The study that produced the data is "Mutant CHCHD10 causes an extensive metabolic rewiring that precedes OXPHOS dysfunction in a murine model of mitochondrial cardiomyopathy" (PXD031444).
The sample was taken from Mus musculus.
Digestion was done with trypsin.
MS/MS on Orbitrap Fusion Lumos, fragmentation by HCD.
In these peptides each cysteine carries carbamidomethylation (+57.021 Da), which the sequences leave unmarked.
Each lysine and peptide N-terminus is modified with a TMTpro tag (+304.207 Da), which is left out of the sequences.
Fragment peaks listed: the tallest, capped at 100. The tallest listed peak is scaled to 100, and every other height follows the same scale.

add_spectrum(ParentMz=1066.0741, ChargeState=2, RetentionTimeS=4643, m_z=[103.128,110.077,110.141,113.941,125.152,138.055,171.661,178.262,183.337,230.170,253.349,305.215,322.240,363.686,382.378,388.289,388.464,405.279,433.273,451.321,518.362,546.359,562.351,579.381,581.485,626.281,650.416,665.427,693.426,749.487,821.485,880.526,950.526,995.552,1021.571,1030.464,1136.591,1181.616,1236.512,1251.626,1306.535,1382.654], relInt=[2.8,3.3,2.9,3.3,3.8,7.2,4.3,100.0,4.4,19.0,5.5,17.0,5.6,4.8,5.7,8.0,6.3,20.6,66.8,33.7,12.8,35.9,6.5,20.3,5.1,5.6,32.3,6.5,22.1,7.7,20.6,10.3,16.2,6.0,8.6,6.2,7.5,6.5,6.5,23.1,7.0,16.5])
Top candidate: QIFQEADDMVAQK [0.99]
Mods: only the fixed ones | Formula: C81[13C]14H153N19[15N]4O29S | Precursor error: +2.8 ppm | Explained intensity: 65% | Bond coverage: 12 of 12 | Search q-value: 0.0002 | Observed mass: 2130.134 Da | Order taken from the database: none
Fragment ions:
- 433.27: b1
- 546.36: b2
- 451.32: y1
- 650.42: y3
- 1251.63: b8
- 693.43: b3
- 821.49: b4
- 405.28: a1
- 579.38: y2
- 305.22: cleaved tag
- 1382.65: b9
- 950.53: b5
- 518.36: a2
- 880.53: y5
- 1021.57: b6
- 749.49: y4
- 1136.59: b7
- 1181.62: y8
- 665.43: a3
- 562.35: y2-NH3
- 995.55: y6